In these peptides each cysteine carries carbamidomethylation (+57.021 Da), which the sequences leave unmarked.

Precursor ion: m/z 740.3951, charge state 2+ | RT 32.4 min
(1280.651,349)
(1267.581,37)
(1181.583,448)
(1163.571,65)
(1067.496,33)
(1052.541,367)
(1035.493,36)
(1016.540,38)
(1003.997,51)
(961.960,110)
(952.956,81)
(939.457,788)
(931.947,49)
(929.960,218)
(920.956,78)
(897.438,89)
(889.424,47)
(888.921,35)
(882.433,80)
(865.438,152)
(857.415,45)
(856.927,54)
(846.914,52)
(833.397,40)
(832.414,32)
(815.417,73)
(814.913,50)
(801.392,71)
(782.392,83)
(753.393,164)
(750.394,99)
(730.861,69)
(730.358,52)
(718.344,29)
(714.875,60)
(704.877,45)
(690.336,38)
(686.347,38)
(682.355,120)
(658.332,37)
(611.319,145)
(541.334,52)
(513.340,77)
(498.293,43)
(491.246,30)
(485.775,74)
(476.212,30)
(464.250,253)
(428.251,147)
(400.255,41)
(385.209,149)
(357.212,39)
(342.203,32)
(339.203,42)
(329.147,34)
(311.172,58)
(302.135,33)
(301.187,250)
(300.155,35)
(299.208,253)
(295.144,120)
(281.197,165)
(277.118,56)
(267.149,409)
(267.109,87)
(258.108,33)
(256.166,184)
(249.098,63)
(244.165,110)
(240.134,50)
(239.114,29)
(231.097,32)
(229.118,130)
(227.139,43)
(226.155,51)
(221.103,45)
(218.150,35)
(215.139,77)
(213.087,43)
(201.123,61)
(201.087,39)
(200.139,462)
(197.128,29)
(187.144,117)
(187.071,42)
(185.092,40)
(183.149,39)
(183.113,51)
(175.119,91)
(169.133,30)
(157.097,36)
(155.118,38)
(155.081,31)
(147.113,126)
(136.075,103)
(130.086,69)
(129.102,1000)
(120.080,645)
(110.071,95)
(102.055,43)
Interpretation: AKVEIGEAAFYGPK
Posterior probability: 0.99
Explained intensity: 64%; Protein match: Threonine--tRNA ligase (thrS, A0A0S3UHV0); Position in protein: 461-474; Measured neutral mass: 1478.776 Da
Ions assigned: 102.055 imm(E), 120.080 imm(F), 129.102 y1-H2O, 130.086 y1-NH3, 136.075 imm(Y), 147.113 y1, 155.081 int(GP), 183.113 b2-NH3, 187.071 int(GE), 200.139 b2, 201.087 int(EA), 201.123 int(VE-CO), 226.155 y2-H2O, 227.139 y2-NH3, 229.118 int(VE), 244.165 y2, 258.108 int(GEA), 281.197 b3-H2O, 299.208 b3, 300.155 int(EIG), 301.187 y3, 329.147 int(GEAA), 339.203 int(KVE-H2O), 342.203 int(VEI), 357.212 int(KVE), 400.255 a4, 428.251 b4, 464.250 y4, 513.340 a5, 541.334 b5, 611.319 y5, 658.332 b13-H2O^2+, 682.355 y6, 704.877 y13^2+, 753.393 y7, 882.433 y8, 939.457 y9, 1016.540 b10, 1052.541 y10, 1163.571 y11-H2O, 1181.583 y11, 1280.651 y12

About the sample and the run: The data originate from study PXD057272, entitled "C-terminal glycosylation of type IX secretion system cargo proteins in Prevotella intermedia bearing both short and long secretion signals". The sample was prepared from Prevotella intermedia ATCC 25611 = DSM 20706. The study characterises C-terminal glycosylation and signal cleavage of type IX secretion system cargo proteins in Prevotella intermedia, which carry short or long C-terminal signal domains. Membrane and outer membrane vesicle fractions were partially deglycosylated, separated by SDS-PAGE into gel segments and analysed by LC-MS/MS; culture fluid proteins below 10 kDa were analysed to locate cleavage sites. Sample conditions: strain: ATCC 25611; medium: brain-heart infusion and tryptic soy broth with hemin, vitamin K and cysteine; time: 24 h growth. Proteins were subjected to digestion with trypsin. Instrument = Orbitrap Fusion Lumos.